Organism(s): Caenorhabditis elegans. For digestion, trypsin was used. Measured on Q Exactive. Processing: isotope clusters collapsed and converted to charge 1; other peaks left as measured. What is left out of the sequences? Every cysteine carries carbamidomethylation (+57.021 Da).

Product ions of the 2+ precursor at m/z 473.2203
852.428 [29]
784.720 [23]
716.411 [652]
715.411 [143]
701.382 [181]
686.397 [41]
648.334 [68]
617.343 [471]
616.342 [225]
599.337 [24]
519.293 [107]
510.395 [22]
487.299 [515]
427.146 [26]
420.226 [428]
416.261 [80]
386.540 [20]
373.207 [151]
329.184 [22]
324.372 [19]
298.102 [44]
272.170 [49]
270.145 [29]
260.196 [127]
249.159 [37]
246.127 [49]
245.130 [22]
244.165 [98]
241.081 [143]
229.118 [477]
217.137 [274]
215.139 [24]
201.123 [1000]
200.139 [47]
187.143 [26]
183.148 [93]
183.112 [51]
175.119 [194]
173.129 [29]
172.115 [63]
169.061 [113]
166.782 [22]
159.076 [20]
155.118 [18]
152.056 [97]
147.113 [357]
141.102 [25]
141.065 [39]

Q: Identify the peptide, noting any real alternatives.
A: (-17.03)-QGEEVCIK
Match confidence: 99%

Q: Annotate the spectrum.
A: 141.07 is a2, 147.11 is y1, 169.06 is b2, 260.20 is y2, 298.10 is b3, 420.23 is y3, 427.15 is b4, 519.29 is y4, 648.33 is y5

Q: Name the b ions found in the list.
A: b2, b3 and b4.

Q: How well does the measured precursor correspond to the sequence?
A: Calculated m/z 473.2209 implies an error of -1.4 ppm.

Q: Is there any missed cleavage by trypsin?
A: None.

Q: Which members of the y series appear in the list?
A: y1, y2, y3, y4 and y5.